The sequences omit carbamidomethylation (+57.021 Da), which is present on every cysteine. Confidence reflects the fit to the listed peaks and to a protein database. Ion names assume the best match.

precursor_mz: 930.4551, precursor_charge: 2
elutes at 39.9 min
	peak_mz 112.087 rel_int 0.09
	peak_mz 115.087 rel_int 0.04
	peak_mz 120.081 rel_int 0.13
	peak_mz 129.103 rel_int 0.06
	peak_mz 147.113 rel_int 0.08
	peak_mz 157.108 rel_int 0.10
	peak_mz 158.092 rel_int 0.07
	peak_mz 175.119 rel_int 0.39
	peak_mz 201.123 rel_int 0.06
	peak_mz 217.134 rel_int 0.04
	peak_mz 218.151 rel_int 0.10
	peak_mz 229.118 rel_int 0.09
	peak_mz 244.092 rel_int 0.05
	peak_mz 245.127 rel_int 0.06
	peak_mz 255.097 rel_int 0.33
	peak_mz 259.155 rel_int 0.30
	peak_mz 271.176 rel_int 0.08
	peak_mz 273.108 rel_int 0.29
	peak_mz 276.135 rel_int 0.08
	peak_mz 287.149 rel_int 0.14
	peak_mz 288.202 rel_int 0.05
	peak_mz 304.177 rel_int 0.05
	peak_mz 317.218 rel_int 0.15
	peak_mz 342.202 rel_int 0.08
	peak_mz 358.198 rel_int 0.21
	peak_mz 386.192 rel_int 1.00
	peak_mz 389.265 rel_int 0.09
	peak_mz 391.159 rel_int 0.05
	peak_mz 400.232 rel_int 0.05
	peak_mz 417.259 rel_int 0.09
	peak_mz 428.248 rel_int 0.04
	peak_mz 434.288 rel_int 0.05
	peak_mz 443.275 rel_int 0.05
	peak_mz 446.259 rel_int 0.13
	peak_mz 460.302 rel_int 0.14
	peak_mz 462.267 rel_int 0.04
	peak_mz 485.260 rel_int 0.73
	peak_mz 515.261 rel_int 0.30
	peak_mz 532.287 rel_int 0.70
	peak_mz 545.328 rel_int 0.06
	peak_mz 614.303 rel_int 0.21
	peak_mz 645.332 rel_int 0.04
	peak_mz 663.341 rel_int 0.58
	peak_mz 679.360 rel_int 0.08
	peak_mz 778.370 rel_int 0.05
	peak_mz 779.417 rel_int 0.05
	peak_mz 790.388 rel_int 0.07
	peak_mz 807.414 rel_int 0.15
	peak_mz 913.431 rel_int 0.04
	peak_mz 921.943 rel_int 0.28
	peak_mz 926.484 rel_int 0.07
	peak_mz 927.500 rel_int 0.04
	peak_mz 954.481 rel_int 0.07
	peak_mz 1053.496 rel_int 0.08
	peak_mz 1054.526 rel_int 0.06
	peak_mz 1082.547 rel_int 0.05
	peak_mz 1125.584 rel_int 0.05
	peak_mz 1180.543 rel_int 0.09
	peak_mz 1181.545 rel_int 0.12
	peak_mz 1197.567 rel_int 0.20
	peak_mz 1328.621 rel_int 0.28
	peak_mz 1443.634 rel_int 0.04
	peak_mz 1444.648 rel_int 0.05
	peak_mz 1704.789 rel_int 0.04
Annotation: y1 at 175.119 | y2 at 288.202 | y4 at 462.267 | y6 at 663.341 | y7 at 778.370 | y9 at 1053.496 | y10 at 1181.545 | y11 at 1328.621 | b2 at 304.177 | b3 at 417.259 | b4 at 532.287 | b5 at 679.360 | b6 at 807.414 | b7 at 954.481 | b8 at 1082.547 | b9 at 1197.567 | y1-H2O at 157.108 | y1-NH3 at 158.092 | y2-NH3 at 271.176 | y6-H2O at 645.332 | b2-NH3 at 287.149 | b3-NH3 at 400.232 | b4-NH3 at 515.261 | b6-NH3 at 790.388 | b9-NH3 at 1180.543 | a3 at 389.265 | a6 at 779.417 | a7 at 926.484 | precursor-NH3^2+ at 921.943 | internal SL at 201.123 | internal ID at 229.118 | internal QD at 244.092 | internal FQ at 276.135 | internal DFQ at 391.159 | imm(R-NH3) at 112.087 | imm(F) at 120.081
First choice: RFIDFQFQDSNSSLR
Est. probability: 99%
Modifications: none | Formula: C82H122N24O26 | Mass error: -0.3 ppm | Precursor neutral mass: 1858.896 Da | Residues the ladder does not order: R1-F2, S10-N11

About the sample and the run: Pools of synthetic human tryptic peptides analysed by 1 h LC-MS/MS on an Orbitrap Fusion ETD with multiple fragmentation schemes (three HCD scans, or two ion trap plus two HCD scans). Sample details: run type: standard. Fragmentation was carried out by HCD. Origin: chemical peptide synthesis.